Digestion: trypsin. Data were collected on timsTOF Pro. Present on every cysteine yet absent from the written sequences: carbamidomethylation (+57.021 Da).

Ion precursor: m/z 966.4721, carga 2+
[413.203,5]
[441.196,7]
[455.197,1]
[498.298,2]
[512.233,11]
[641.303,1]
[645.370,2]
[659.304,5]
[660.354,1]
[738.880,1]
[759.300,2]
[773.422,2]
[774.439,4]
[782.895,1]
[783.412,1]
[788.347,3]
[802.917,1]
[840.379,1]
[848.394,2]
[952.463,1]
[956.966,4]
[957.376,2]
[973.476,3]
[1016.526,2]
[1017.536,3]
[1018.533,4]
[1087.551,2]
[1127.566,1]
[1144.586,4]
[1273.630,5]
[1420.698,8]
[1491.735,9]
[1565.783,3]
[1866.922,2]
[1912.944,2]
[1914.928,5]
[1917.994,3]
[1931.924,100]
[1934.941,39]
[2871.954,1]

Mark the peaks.
a4 413.203; b4 441.196; y4 498.298; b5 512.233; y5 645.370; b6 659.304; y6 773.422; b7 788.347; y13++ 802.917; y8 1016.526; y9-NH3 1127.566; y9 1144.586; y10 1273.630; y11 1420.698; y12 1491.735; parent 1931.924

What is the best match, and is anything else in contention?
[-17.0265]-QTDLAFEQGWQFHLTK
Reliability: 0.99

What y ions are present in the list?
y4, y5, y6, y8, y9, y10, y11, y12 and y13.